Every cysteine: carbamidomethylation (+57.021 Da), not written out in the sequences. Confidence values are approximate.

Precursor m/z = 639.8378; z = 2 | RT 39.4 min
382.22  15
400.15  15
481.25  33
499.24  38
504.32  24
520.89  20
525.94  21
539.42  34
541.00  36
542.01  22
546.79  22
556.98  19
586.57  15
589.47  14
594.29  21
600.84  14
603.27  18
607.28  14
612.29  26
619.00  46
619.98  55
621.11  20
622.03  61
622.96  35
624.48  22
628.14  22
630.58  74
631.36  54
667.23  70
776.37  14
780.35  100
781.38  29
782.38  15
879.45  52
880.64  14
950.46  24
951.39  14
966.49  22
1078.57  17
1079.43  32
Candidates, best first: {"SLGAAVIYNNEK": "very strong"}
Modified residues: none
Molecular formula: C56H91N15O19
Mass error: -0.4 ppm
Explained intensity: 47%
Bonds covered: 6 of 11
Fragment ions: 780.35 = y6; 630.58 = p-H2O 2+; 667.23 = y5; 879.45 = y7; 499.24 = b6; 481.25 = b6-H2O; 781.38 = y6 isotope; 612.29 = b7; 950.46 = y8; 504.32 = y4; 594.29 = b7-H2O; 1078.57 = y10; 382.22 = b5-H2O; 400.15 = b5; 951.39 = y8 isotope; 880.64 = y7 isotope

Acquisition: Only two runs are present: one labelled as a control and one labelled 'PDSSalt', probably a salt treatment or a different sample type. Proteolysis was carried out with trypsin. Fragmentation used: CID. Fragment m/z values are accurate only to about 0.5.